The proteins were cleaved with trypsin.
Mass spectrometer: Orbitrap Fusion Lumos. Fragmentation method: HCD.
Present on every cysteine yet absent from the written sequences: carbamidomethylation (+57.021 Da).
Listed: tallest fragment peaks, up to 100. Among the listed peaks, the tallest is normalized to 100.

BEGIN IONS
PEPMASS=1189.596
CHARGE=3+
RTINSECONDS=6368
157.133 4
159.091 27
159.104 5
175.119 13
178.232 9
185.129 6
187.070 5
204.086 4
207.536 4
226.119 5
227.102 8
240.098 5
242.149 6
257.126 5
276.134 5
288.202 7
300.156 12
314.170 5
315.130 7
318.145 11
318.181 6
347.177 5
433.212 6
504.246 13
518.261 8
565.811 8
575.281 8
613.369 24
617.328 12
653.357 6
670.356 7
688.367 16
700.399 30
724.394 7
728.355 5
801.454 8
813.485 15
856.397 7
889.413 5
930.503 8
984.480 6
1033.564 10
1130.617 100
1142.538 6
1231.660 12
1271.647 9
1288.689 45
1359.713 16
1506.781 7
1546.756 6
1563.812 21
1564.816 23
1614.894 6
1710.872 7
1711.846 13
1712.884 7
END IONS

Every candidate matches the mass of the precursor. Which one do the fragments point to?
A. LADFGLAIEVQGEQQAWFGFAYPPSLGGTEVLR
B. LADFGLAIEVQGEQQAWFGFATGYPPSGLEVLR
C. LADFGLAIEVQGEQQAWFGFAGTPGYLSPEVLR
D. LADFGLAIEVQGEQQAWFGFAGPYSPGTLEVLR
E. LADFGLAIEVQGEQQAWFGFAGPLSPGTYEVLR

Answer: C
Ion matches (b and y): 14 for A, 16 for B, 21 for C, 15 for D and 15 for E.

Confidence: highly likely, 90%
Marked peaks: 175.119 (y1), 288.202 (y2), 613.369 (y5), 700.399 (y6), 813.485 (y7), 1033.564 (y9), 1130.617 (y10), 565.811 (y10²⁺), 1231.660 (y11), 1288.689 (y12), 1359.713 (y13), 1506.781 (y14), 1563.812 (y15), 1710.872 (y16), 185.129 (b2), 300.156 (b3), 504.246 (b5), 617.328 (b6), 688.367 (b7), 801.454 (b8), 930.503 (b9), 1271.647 (y12-NH3), 670.356 (b7-H2O), 157.133 (a2), 187.070 (int(AD)), 227.102 (int(PE)), 242.149 (int(GLA)), 257.126 (int(QQ)), 276.134 (int(GFA)), 314.170 (int(AIE)), 315.130 (int(QGE)), 318.145 (int(PGY)), 318.181 (int(FGL)), 518.261 (int(PGYLS)), 159.091 (imm W), 1564.816 (y15 isotope)